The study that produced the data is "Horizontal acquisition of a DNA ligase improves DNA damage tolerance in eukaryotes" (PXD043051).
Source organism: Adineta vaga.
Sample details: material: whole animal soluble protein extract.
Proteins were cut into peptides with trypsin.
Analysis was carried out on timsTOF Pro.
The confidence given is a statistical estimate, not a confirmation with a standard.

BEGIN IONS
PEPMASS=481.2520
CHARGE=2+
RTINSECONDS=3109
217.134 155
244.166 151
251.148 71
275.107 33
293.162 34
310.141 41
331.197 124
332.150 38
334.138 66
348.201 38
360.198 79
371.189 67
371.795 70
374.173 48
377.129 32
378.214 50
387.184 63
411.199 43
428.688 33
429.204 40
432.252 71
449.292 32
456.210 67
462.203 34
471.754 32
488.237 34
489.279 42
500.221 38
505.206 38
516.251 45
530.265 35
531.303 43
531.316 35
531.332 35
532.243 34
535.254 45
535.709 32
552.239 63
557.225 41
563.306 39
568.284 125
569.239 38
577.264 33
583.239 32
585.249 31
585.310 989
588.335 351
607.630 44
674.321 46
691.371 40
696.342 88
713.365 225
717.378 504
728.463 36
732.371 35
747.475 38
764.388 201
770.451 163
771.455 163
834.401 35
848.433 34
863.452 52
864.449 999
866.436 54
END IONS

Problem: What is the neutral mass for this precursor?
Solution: 960.489 Da, which is the difference m/z − 1.00728 multiplied by 2.

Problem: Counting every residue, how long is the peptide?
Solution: The peptide has 9 residues.

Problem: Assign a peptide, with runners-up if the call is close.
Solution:
1. PFEGVTSPK | secure

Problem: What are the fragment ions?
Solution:
217.134: a2
244.166: y2
331.197: y3
374.173: b3
432.252: y4
530.265: b5
531.316: y5
588.335: y6
717.378: y7
864.449: y8

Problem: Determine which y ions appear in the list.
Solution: y2, y3, y4, y5, y6, y7 and y8.

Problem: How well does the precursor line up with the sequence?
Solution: Taking 481.2531 as the calculated m/z, the error equals -2.3 ppm.

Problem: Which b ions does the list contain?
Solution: b3 and b5.